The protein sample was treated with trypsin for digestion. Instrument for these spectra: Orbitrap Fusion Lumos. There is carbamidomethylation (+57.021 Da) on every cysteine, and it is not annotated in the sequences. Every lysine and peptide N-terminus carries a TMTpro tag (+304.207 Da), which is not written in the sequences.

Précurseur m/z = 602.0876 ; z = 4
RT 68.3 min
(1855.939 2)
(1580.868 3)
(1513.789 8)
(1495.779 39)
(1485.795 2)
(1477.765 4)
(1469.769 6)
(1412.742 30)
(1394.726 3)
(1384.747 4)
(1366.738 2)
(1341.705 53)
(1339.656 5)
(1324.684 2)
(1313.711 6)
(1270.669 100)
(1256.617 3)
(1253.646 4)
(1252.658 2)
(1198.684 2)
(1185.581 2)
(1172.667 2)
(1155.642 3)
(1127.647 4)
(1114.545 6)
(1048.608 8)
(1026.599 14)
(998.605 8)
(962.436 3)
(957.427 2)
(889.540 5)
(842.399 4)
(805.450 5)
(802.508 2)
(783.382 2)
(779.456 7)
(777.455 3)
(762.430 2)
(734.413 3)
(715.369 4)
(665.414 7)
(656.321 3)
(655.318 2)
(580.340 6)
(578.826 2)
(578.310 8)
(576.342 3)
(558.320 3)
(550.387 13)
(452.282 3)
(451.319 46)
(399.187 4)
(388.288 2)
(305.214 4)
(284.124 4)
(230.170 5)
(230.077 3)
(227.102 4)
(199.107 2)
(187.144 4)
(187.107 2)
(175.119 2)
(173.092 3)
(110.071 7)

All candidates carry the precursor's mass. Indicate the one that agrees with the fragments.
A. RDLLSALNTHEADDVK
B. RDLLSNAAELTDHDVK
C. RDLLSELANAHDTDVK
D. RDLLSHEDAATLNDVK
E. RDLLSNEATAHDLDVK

D, i.e. RDLLSHEDAATLNDVK. Matches among the b and y ions: 7 for A, 7 for B, 7 for C, 14 for D and 7 for E.

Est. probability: 99%
Interpreted peaks: imm. H 110.071, int. AT 173.092, int. ND 230.077, whole tag 305.214, y1 451.319, y2 550.387, b2 576.342, y3 665.414, y4-NH3 762.430, y4 779.456, b4 802.508, b5 889.540, a6 998.605, b6 1026.599, a7 1127.647, b7 1155.642, b8-H2O 1252.658, b8-NH3 1253.646, b8 1270.669, a9 1313.711, b9-NH3 1324.684, b9 1341.705, a10 1384.747, b10-H2O 1394.726, b10 1412.742, a11 1485.795, b11-H2O 1495.779, b11 1513.789, b14 1855.939